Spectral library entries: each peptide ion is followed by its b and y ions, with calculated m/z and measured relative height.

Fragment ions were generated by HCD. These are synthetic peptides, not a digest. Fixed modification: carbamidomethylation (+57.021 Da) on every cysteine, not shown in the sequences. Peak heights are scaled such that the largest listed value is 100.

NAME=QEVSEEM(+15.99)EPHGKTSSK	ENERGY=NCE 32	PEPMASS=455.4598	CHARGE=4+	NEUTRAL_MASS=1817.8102
# mass/charge	Abundance	assignment
147.113	31	y1+
234.145	12	y2+
258.108	33	b2+
281.156	6	y8+++
304.174	9	y6++
321.177	11	y3+
324.170	3	y9+++
357.177	29	b3+
372.704	43	y7++
421.230	100	y8++
422.225	28	y4+
444.209	15	b4+
466.538	5	b12+++
485.751	19	y9++
488.221	6	y13+++
559.269	77	y10++
573.251	13	b5+
607.341	50	y6+
623.790	49	y11++
688.312	12	y12++
702.294	9	b6+
731.828	24	y13++
744.400	18	y7+
841.453	40	y8+
970.495	5	y9+

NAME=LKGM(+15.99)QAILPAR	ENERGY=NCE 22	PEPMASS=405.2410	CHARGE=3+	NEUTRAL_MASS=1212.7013
# mass/charge	Abundance	assignment
172.108	14	y3++
175.119	10	y1+
228.650	7	y4++
242.186	3	b2+
246.156	2	y2+
287.655	5	b5++
323.173	20	b6++
343.209	100	y3+
379.715	11	b7++
436.257	2	b8++
446.243	7	b4+
456.293	68	y4+
520.302	2	b10++
550.816	3	y10++
569.377	38	y5+
574.302	3	b5+
640.414	3	y6+
645.339	33	b6+
758.423	29	b7+
871.507	3	b8+

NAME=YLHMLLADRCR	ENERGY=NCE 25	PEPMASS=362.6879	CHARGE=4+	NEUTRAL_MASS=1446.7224
# mass/charge	Abundance	assignment
175.119	4	y1+
246.129	21	y3++
277.155	2	b2+
303.642	1	y4++
335.150	1	y2+
339.161	37	y5++
391.199	100	y9+++
395.703	63	y6++
414.214	24	b3+
428.894	58	y10+++
452.245	66	y7++
491.251	1	y3+
517.765	95	y8++
545.254	5	b4+
586.295	16	y9++
658.338	3	b5+

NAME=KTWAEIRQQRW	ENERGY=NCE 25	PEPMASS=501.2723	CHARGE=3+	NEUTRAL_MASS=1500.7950
# mass/charge	Abundance	assignment
205.097	4	y1+
230.150	3	b2+
361.198	1	y2+
443.754	21	y6++
489.257	3	y3+
508.275	2	y7++
543.794	11	y8++
616.309	4	b5+
617.315	2	y4+
636.833	50	y9++
649.360	1	b10++
687.357	100	y10++

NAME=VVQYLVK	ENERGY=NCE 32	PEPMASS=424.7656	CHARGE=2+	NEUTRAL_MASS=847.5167
# mass/charge	Abundance	assignment
147.113	42	y1+
199.144	42	b2+
246.181	57	y2+
327.203	13	b3+
359.265	43	y3+
375.231	2	y6++
490.266	5	b4+
522.329	53	y4+
603.350	5	b5+
650.387	100	y5+
749.456	73	y6+

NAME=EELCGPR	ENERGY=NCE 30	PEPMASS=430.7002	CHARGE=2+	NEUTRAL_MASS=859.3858
# mass/charge	Abundance	assignment
175.119	9	y1+
245.116	12	y4++
259.092	16	b2+
272.172	12	y2+
301.658	13	y5++
329.193	99	y3+
372.177	1	b3+
489.224	100	y4+
602.308	64	y5+
731.350	6	y6+

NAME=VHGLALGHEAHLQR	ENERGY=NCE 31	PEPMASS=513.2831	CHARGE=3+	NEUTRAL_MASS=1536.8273
# mass/charge	Abundance	assignment
175.119	11	y1+
237.135	53	b2+
277.164	1	y4++
294.156	9	b3+
303.178	6	y2+
312.682	4	y5++
393.224	4	b8++
407.240	1	b4+
416.262	10	y3+
445.733	19	y7++
457.746	5	b9++
474.244	20	y8++
478.277	3	b5+
493.264	2	b10++
530.786	16	y9++
553.320	19	y4+
566.305	25	y10++
622.847	12	y11++
624.358	31	y5+
648.383	6	b7+
651.357	100	y12++
719.887	5	y13++
753.400	25	y6+
890.459	5	y7+
947.481	19	y8+
1060.565	4	y9+
1131.602	1	y10+

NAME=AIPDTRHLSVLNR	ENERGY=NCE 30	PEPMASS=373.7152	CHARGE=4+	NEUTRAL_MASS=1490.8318
# mass/charge	Abundance	assignment
175.119	38	y1+
185.128	21	b2+
289.162	16	y2+
365.884	10	y9+++
396.212	5	b7++
402.246	42	y3+
419.748	6	y7++
436.577	41	y11+++
497.799	7	y8++
501.314	42	y4+
548.323	100	y9++
588.346	84	y5+
605.836	97	y10++
654.357	6	b6+
654.363	6	y11++
701.430	12	y6+
838.489	11	y7+

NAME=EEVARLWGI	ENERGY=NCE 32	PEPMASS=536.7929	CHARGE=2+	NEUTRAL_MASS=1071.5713
# mass/charge	Abundance	assignment
132.102	46	y1+
189.123	55	y2+
259.092	34	b2+
375.203	8	y3+
585.299	12	b5+
644.388	23	y5+
698.383	15	b6+
715.425	99	y6+
814.493	100	y7+
884.462	14	b7+
941.484	18	b8+
943.536	12	y8+

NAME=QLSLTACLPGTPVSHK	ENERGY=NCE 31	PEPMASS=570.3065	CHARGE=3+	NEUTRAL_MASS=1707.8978
# mass/charge	Abundance	assignment
147.113	4	y1+
242.150	4	b2+
284.166	7	y5++
284.172	7	y2+
329.182	2	b3+
334.690	1	y6++
371.204	6	y3+
411.727	35	y8++
468.269	3	y9++
470.272	1	y4+
543.314	3	b5+
548.284	3	y10++
567.325	23	y5+
583.803	2	y11++
614.351	5	b6+
634.327	6	y12++
668.373	4	y6+
725.394	14	y7+
734.385	3	y14++
774.381	7	b7+
822.447	100	y8+
887.466	2	b8+
935.531	7	y9+
1095.562	3	y10+
1166.599	1	y11+

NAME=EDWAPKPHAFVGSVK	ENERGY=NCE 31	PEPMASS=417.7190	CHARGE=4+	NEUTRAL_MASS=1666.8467
# mass/charge	Abundance	assignment
147.113	66	y1+
167.110	6	y3++
245.077	2	b2+
245.155	2	y5++
246.181	23	y2+
333.213	18	y3+
354.208	2	y7++
389.561	52	y11+++
390.235	100	y4+
413.240	43	y12+++
422.737	25	y8++
471.264	74	y9++
475.266	3	y13+++
489.303	53	y5+
535.311	25	y10++
583.838	39	y11++
619.356	27	y12++
636.372	35	y6+
707.409	35	y7+
844.468	7	y8+
941.520	46	y9+

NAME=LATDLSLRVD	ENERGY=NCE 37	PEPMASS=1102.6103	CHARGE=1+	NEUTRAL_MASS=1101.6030
# mass/charge	Abundance	assignment
185.128	37	b2+
233.113	5	y2+
286.176	8	b3+
389.214	15	y3+
401.203	40	b4+
502.298	14	y4+
514.287	8	b5+
589.330	7	y5+
601.319	10	b6+
702.414	100	y6+
817.441	5	y7+
870.504	43	b8+
969.573	5	b9+

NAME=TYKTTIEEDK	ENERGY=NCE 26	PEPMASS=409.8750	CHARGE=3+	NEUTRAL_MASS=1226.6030
# mass/charge	Abundance	assignment
147.113	22	y1+
262.140	47	y2+
265.118	8	b2+
298.158	1	b5++
317.158	7	y5++
391.182	20	y3+
393.213	7	b3+
482.253	37	y8++
494.261	8	b4+
520.225	100	y4+
563.785	27	y9++
595.309	37	b5+
633.309	25	y5+
708.393	6	b6+
734.357	19	y6+
835.404	50	y7+

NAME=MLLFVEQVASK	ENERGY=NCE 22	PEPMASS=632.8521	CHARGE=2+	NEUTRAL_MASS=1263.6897
# mass/charge	Abundance	assignment
147.113	5	y1+
234.145	16	y2+
245.132	100	b2+
305.182	13	y3+
358.216	55	b3+
380.714	1	y7++
404.250	5	y4+
454.248	3	y8++
505.284	17	b4+
510.790	37	y9++
532.309	12	y5+
567.332	6	y10++
604.353	13	b5+
661.352	46	y6+
733.395	3	b6+
760.420	62	y7+
861.454	2	b7+
907.488	90	y8+
960.522	6	b8+
1020.572	81	y9+
1031.559	7	b9+
1118.591	1	b10+
1133.656	6	y10+